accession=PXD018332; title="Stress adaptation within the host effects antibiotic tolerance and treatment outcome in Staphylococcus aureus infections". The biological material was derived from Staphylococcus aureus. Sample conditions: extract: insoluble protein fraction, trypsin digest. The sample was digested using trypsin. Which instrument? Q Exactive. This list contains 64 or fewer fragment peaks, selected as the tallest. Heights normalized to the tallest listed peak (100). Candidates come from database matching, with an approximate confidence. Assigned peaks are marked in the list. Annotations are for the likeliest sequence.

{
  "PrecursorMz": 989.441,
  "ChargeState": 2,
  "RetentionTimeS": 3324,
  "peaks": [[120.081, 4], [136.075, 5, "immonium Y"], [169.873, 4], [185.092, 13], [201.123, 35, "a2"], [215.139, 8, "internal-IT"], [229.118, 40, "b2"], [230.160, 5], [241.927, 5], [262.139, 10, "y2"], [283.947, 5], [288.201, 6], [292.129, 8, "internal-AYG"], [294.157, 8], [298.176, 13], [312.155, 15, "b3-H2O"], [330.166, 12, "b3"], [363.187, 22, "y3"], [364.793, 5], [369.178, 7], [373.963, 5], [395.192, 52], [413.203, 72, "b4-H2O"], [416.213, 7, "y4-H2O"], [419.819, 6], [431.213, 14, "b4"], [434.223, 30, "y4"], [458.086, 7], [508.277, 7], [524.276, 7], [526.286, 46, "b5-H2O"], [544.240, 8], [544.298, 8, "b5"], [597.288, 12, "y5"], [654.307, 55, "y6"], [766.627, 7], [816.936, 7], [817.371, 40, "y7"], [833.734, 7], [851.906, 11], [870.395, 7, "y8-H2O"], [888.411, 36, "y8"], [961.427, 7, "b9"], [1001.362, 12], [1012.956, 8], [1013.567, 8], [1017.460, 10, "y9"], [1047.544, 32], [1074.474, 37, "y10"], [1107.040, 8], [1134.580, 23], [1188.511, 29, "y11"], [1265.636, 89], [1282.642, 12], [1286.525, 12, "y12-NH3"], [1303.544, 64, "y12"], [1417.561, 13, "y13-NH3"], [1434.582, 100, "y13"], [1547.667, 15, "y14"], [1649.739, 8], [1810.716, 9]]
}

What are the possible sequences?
{"DITTIMDNGEAYGYATDK": 0.99}

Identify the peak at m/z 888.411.
At m/z 888.411 the ion is y8, which denotes the last 8 residues (AYGYATDK), charge 1+.

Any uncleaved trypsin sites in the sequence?
No, none.